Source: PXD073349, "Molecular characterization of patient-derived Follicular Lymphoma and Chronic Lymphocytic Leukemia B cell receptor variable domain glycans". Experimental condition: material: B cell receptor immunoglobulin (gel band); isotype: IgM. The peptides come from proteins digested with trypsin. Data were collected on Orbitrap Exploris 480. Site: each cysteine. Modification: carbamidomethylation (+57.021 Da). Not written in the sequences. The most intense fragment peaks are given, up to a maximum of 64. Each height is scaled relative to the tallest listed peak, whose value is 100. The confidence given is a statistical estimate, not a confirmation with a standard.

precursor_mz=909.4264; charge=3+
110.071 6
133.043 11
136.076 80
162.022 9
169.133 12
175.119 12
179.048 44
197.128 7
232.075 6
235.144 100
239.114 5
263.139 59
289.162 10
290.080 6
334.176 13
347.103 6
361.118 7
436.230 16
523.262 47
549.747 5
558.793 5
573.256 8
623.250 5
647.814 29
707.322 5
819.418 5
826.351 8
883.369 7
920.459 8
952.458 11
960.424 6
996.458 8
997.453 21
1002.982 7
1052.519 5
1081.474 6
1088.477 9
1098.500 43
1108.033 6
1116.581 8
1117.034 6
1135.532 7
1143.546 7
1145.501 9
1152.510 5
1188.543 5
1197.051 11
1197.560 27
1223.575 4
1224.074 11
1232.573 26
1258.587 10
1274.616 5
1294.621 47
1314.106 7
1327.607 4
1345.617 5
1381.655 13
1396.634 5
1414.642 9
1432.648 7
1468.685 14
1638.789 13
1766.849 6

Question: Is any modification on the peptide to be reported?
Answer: No.

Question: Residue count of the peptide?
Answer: 24 residues in total.

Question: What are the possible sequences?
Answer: VYACEVTHQGLSSPVTKSFNRGEC (99%)

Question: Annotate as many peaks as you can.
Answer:
- 179.05: y1
- 997.45: y8
- 1098.50: y9
- 1197.56: y10
- 1294.62: y11
- 647.81: y11²⁺
- 1381.66: y12
- 1468.69: y13
- 1638.79: y15
- 1766.85: y16
- 952.46: y17²⁺
- 1002.98: y18²⁺
- 1052.52: y19²⁺
- 1117.03: y20²⁺
- 1197.05: y21²⁺
- 1232.57: y22²⁺
- 1314.11: y23²⁺
- 263.14: b2
- 334.18: b3
- 623.25: b5
- 960.42: b8
- 1088.48: b9
- 1145.50: b10
- 573.26: b10²⁺
- 1258.59: b11
- 1345.62: b12
- 1432.65: b13
- 1274.62: b23²⁺
- 290.08: y2-H2O
- 347.10: y3-H2O
- 1081.47: y9-NH3
- 1108.03: y20-H2O²⁺
- 1188.54: y21-NH3²⁺
- 1223.58: y22-H2O²⁺
- 1327.61: b12-H2O
- 1414.64: b13-H2O
- 920.46: b17-H2O²⁺
- 235.14: a2
- 169.13: internal-PV-CO
- 197.13: internal-PV
- 232.08: internal-AC
- 239.11: internal-TH
- 361.12: internal-ACE
- 436.23: internal-HQGL
- 110.07: imm H
- 133.04: imm C(cam)
- 136.08: imm Y
- 1224.07: y22-H2O²⁺+i

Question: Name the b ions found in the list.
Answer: b2, b3, b5, b8, b9, b10, b11, b12, b13 and b23.

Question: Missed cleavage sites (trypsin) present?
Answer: 2, C-terminal to K17 and R21.

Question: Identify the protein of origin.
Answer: Immunoglobulin kappa constant (IGKC, P01834), residues 84 to 107 (not unique: other genes encoding it, 1).